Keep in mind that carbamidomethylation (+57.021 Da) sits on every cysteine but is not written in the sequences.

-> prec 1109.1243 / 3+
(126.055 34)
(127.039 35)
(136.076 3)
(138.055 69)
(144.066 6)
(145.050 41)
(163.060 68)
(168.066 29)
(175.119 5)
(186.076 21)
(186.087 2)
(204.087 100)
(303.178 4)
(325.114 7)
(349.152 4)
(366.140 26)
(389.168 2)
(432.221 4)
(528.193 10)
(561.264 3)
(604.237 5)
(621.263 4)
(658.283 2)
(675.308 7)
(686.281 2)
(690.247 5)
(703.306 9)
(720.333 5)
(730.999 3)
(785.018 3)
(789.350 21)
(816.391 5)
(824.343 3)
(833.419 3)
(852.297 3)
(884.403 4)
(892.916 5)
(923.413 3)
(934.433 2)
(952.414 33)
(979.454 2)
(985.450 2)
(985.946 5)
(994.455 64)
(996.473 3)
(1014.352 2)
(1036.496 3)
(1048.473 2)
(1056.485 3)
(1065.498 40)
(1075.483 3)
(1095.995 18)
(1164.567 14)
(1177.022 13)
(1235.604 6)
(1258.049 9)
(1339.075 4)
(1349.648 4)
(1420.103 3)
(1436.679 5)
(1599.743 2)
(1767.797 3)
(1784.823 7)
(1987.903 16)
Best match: AN(+1540.53)YSNAVLYNNEEQR, 0.90
Modifications: an N-glycan of composition HexNAc2Hex7 on N2 | Precursor mass error: +3.0 ppm | Explained intensity: 72% | Backbone bonds with an ion: 13 of 14 | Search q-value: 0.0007 | Measured neutral mass: 3324.351 Da | Order not shown by the fragments: A1-N2
What each peak is:
175.12,y1
303.18,y2
432.22,y3
561.26,y4
675.31,y5
789.35,y6
952.41,y7
1065.50,y8
1164.57,y9
1235.60,y10
1349.65,y11
1436.68,y12
1599.74,y13
186.09,b2
349.15,b3
621.26,b6
720.33,b7
833.42,b8
996.47,b9
658.28,y5-NH3
1048.47,y8-NH3
604.24,b6-NH3
703.31,b7-NH3
816.39,b8-NH3
979.45,b9-NH3
138.06,ox HexNAc fragment
144.07,ox HexNAc fragment
168.07,ox HexNAc-2H2O
186.08,ox HexNAc-H2O
204.09,ox HexNAc
366.14,ox HexHexNAc
528.19,ox Hex2HexNAc
731.00,Y2+++
785.02,Y3+++
892.92,Y0++
994.46,Y1++
1096.00,Y2++
1177.02,Y3++
1258.05,Y4++
1339.08,Y5++
1784.82,Y0
1987.90,Y1
136.08,Y immonium

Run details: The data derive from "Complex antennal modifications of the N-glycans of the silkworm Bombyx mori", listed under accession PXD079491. Sample organism: Bombyx mori. The study characterises the N-glycome and N-glycoproteome of the silkworm Bombyx mori larvae and pupae, including virus-susceptible and virus-resistant strains, and finds glucuronylated and phosphorylcholine-modified glycans. The deposited run is a HILIC-enriched tryptic glycopeptide sample used to identify which proteins carry these glycans. Sample conditions: extract: HILIC glycopeptide enrichment, trypsin in-solution digest. Protein cleavage by trypsin. Fragmentation was carried out by HCD, with Q Exactive HF as the instrument.